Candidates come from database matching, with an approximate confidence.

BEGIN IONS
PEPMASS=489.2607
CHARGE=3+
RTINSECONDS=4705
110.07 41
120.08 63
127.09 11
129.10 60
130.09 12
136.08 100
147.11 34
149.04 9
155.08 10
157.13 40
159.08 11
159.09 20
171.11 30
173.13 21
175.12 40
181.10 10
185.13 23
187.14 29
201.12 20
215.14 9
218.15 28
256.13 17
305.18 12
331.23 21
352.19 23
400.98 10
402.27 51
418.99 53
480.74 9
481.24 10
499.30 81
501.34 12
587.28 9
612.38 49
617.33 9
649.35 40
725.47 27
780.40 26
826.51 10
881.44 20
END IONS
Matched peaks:
110.07,imm. H
129.10,y1-H2O+
130.09,y1-NH3+
136.08,imm. Y
147.11,y1+
187.14,a2+
201.12,y2-NH3+
215.14,b2+
218.15,y2+
331.23,y3+
352.19,b3+
402.27,y4+
501.34,y5+
Possible sequences:
1) TIHYAYDTVALAK (confidence 0.99)
Molecular formula: C68H104N16O20; Theoretical neutral mass: 1464.7613 Da; Error: -0.7 ppm; Backbone bonds with an ion: 7 of 12; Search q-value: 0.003; Observed mass: 1464.760 Da

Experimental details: Protein cleavage by trypsin. How were the spectra acquired? On Q Exactive HF, using HCD.